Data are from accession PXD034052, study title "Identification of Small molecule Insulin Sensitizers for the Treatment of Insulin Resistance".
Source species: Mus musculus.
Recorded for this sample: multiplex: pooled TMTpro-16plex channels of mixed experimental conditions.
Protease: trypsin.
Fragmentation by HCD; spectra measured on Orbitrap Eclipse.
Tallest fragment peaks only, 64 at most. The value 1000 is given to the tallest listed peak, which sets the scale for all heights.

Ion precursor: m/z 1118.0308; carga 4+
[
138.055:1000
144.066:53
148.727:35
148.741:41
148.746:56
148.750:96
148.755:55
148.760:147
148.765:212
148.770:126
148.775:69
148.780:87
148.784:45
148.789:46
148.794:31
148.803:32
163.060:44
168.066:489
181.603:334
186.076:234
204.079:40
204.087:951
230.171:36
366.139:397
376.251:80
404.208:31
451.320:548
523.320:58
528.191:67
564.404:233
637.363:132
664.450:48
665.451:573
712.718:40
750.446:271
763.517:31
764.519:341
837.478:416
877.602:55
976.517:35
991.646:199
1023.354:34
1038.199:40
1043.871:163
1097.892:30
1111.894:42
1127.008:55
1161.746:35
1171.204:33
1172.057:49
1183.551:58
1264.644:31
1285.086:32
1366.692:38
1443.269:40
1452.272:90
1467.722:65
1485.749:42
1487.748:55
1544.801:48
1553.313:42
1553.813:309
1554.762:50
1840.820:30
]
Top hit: [+304.2071]-AFNISPNDTSSGSC[+57.0215]GINLVTLK[+304.2071] carrying about 1566 Da of N-glycan of unsettled composition
Posterior probability: 90%
Fragment annotation: 138.06 (oxonium HexNAc fragment), 204.09 (oxonium HexNAc), 665.45 (y(3)), 451.32 (y(1)), 168.07 (oxonium HexNAc-2H2O), 837.48 (b(5)), 366.14 (oxonium HexHexNAc), 764.52 (y(4)), 1553.81 (Y1^2+), 750.45 (b(4)), 186.08 (oxonium HexNAc-H2O), 564.40 (y(2)), 991.65 (y(6)), 637.36 (b(3)), 1452.27 (Y0^2+), 376.25 (b(1)), 528.19 (oxonium Hex2HexNAc), 523.32 (b(2)), 877.60 (y(5)), 144.07 (oxonium HexNAc fragment), 1161.75 (y(8)), 1264.64 (b(9))